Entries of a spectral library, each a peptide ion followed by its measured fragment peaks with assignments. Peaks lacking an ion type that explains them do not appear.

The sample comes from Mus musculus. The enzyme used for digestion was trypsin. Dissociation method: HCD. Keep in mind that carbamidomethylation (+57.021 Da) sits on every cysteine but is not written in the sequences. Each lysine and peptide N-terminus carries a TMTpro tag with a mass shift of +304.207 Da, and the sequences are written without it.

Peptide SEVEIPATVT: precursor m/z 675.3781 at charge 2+
141.102 6 int(PA-CO)
169.097 10 int(PA)
201.123 6 y2-H2O
219.134 3 y2
252.134 48 int(PAT-H2O)
270.145 13 int(PAT)
302.171 2 y3-H2O
305.214 1 tag ion
369.213 4 int(PATV)
392.246 1 b1
470.261 3 y5-H2O
488.271 8 y5
521.289 5 b2
592.362 1 a3
620.357 9 b3
721.405 4 a4
749.400 77 b4
834.489 8 a5
862.483 100 b5
1030.573 5 b7
1113.611 10 b8-H2O
1131.621 3 b8
ID confidence: 99%